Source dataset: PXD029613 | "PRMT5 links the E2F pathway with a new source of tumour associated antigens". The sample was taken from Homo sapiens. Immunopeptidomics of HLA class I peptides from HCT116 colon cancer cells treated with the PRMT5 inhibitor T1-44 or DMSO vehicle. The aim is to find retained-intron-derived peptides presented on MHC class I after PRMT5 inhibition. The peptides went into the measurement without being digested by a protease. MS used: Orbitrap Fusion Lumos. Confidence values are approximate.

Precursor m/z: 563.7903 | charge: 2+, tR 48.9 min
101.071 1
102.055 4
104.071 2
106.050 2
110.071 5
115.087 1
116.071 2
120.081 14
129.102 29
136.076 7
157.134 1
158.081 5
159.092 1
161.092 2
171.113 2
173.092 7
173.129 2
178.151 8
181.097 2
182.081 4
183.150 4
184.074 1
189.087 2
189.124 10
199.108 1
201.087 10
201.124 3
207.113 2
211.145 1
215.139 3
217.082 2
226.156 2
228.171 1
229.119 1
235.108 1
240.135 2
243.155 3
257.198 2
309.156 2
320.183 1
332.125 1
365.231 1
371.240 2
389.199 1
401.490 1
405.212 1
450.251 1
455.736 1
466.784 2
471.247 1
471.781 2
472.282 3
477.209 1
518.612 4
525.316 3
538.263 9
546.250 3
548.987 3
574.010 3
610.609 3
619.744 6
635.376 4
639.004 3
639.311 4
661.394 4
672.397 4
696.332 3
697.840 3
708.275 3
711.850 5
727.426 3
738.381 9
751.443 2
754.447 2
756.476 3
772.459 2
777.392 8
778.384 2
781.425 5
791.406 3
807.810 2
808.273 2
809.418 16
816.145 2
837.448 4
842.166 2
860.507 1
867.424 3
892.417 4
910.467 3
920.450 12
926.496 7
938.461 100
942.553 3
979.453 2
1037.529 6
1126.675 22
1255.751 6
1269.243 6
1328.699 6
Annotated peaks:
189.124: y2 +VA
926.496: y9
201.087: b2 +AE
538.263: b5 +SIH
639.311: b6 +T
696.332: b7 +G
809.418: b8 +L
405.212: b8²⁺
938.461: b9 +E
1037.529: b10 +V
171.113: y2-H2O
791.406: b8-H2O
920.450: b9-H2O
173.092: a2
781.425: a8
910.467: a9
102.055: imm(E)
110.071: imm(H)
Rank 1: AESIHTGLEVA
Confidence: 99%
Mods: none | Elemental formula: C48H79N13O18 | Intensity explained: 42% | Protein: Serine/threonine-protein kinase PLK4 (PLK4, O00444) | Order taken from the database: A1-E2, S3-H5